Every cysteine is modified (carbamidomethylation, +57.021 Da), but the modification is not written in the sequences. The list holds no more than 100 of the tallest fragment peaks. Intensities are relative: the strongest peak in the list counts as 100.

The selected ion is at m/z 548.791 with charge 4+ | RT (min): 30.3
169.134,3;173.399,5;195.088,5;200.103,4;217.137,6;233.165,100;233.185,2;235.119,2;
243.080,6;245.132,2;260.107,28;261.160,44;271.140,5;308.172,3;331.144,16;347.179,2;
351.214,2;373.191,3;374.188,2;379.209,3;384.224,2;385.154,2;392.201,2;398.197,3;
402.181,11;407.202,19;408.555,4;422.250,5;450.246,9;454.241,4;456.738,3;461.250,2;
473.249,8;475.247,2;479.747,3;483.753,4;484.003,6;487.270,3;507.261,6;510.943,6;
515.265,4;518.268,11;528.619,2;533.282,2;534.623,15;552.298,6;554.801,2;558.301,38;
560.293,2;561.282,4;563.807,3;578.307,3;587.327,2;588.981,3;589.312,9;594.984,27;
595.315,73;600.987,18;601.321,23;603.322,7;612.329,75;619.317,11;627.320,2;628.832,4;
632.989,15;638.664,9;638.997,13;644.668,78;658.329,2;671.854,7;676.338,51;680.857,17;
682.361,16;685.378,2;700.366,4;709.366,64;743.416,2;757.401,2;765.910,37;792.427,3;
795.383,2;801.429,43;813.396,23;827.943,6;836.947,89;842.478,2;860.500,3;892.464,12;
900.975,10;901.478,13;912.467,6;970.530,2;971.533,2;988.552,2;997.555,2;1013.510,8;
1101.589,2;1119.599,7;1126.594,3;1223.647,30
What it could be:
#1 FLMQAAIGHPLTVHGTGGQTR: 99%
PTMs: none
Formula: C96H154N30O27S
Intensity explained: 80%
Protein: NAD dependent epimerase/dehydratase family protein (FEAC_10160, A0A0D8FYD1)
Stretches of unproven order: G18-R21
Peak annotations:
ion	m/z
internal GH	195.088
internal QA	200.103
internal LM-CO	217.137
a2	233.165
internal HP	235.119
internal LM	245.132
internal MQ	260.107
b2	261.160
internal QAA	271.140
internal IGH	308.172
internal MQA	331.144
internal LMQ	373.191
b3-H2O	374.188
internal AIGH	379.209
internal QAAI	384.224
b3	392.201
y8-H2O++	398.197
internal MQAA	402.181
y8++	407.202
y12+++	408.555
y13+++	454.241
y9++	456.738
y4	461.250
y14+++	473.249
y19++++	483.753
y19++++ isotope	484.003
y10++	507.261
y15+++	510.943
y5	518.268
y16+++	534.623
y11-H2O++	554.801
y17+++	558.301
y11++	563.807
y18+++	600.987
y18+++ isotope	601.321
y12-H2O++	603.322
y12++	612.329
y6	619.317
y19+++	644.668
y7-H2O	658.329
y13-H2O++	671.854
y7	676.338
y13++	680.857
y20+++	682.361
y14-H2O++	700.366
y14++	709.366
b7-H2O	757.401
y15++	765.910
y16-H2O++	792.427
y8-H2O	795.383
y16++	801.429
y8	813.396
y17-H2O++	827.943
y17++	836.947
y18-NH3++	892.464
y18++	900.975
y18++ isotope	901.478
y9	912.467
y10	1013.510
y11	1126.594
y12	1223.647

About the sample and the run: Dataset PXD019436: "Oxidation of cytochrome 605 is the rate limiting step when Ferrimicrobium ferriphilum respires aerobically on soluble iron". Species of origin: Ferrimicrobium acidiphilum DSM 19497. Sample conditions: run type: fraction series; strain: DSM 19497; material: cells; fraction: basic reverse phase fraction 05. Protein digestion was performed with trypsin. Acquisition: HCD on Orbitrap Fusion.